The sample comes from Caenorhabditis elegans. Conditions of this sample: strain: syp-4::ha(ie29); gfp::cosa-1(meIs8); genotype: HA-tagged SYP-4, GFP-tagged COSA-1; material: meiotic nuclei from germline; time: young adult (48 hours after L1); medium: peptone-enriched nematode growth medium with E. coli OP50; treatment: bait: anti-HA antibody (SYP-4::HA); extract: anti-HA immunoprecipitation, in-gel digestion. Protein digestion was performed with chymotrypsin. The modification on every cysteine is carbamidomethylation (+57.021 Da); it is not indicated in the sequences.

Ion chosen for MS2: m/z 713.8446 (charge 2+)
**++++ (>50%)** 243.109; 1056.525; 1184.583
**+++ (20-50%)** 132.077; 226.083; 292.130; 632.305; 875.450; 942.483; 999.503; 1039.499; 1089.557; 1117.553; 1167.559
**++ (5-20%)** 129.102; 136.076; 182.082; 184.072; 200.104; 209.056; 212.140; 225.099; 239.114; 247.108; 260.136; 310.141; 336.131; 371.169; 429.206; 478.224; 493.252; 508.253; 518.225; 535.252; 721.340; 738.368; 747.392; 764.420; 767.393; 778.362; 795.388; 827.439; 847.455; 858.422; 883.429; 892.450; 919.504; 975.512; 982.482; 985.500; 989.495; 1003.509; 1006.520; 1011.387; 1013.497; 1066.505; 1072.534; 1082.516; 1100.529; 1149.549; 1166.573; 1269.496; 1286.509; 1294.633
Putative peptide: NQQGGPRGPPQQY
Confidence: almost certain, 99%
Competing matches: none in contention
PTMs: none; Chemical formula: C60H91N21O20; Calculated monoisotopic mass: 1425.6749 Da; Precursor error: -0.2 ppm; Intensity explained: 65%; Peptide ends: one end was not made by the enzyme; Order not shown by the fragments: N1-Q2, P6-R7
Fragment annotation: 136.076 is Imm-Y, 182.082 is y1, 225.099 is b2-H2O, 226.083 is b2-NH3, 243.109 is b2, 292.130 is y2-H2O, 310.141 is y2, 371.169 is b3, 518.225 is y4-NH3, 535.252 is y4, 632.305 is y5, 721.340 is b7-NH3, 738.368 is b7, 767.393 is a8, 778.362 is b8-NH3, 795.388 is b8, 942.483 is y8, 982.482 is y9-NH3, 989.495 is b10, 999.503 is y9, 1039.499 is y10-NH3, 1056.525 is y10, 1089.557 is a11, 1100.529 is b11-NH3, 1117.553 is b11, 1167.559 is y11-NH3, 1184.583 is y11